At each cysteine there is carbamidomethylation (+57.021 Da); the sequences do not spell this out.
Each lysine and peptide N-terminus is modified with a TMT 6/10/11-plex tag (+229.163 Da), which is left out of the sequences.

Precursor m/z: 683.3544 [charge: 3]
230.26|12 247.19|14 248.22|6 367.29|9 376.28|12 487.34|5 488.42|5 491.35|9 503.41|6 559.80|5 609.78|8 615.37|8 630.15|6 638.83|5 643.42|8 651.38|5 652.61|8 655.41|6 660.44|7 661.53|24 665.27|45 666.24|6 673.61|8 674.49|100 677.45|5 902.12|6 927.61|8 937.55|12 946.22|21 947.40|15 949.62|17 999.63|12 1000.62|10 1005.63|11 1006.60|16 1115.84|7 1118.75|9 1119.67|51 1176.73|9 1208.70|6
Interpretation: not identified

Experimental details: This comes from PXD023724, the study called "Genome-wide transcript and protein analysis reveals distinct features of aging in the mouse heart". Origin (species): Mus musculus. The sample: strain: Diversity Outbred; material: heart; mixed in run: 10 mice of ages 6, 12 and 18 months, both sexes. The proteins had been digested by trypsin. Fragmentation was carried out by CID, with Orbitrap Fusion as the instrument. Fragments were measured at unit resolution, so match them within 0.5 m/z.